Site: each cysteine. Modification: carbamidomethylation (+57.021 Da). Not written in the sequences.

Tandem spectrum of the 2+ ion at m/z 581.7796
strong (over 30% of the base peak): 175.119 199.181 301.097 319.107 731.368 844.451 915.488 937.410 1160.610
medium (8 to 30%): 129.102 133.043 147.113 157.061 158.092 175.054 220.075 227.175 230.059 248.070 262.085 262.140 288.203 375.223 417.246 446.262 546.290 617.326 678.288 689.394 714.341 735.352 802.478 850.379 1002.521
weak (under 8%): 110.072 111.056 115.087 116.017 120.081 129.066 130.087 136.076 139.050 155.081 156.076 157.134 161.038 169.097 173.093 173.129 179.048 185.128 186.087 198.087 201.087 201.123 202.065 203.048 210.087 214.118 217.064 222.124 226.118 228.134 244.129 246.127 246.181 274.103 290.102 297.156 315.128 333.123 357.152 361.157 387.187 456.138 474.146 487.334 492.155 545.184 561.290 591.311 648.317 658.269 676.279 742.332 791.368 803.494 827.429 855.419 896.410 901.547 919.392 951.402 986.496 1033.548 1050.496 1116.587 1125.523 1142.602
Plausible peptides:
* CSALNAEELR	0.99
Modifications: only the fixed ones | Elemental formula: C46H79N15O18S | Theoretical neutral mass: 1161.5448 Da | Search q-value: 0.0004 | Neutral mass: 1161.545 Da | Order taken from the database: none
What each peak is: a1 133.043 | internal-AL-CO 157.134 | y1-NH3 158.092 | internal-AE-CO 173.093 | y1 175.119 | internal-AL 185.128 | internal-NA 186.087 | internal-AE 201.087 | a2 220.075 | internal-LN 228.134 | b2-H2O 230.059 | b2 248.070 | y2 288.203 | b3-H2O 301.097 | internal-NAE 315.128 | b3 319.107 | y3 417.246 | y4 546.290 | y5 617.326 | y6-NH3 714.341 | y6 731.368 | y7-NH3 827.429 | y7 844.451 | y8 915.488 | y9 1002.521

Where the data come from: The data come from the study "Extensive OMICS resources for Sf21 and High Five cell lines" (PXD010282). Species in the dataset: Spodoptera frugiperda and Trichoplusia ni. Sample details: strain: Sf21; material: cells; extract: tryptic peptides, high pH reversed-phase prefractionated; method: MaxQuant Andromeda peak list, HCD FTMS. Proteins were proteolysed with trypsin. Fragment m/z values are singly charged equivalents where a charge could be assigned, and as recorded otherwise.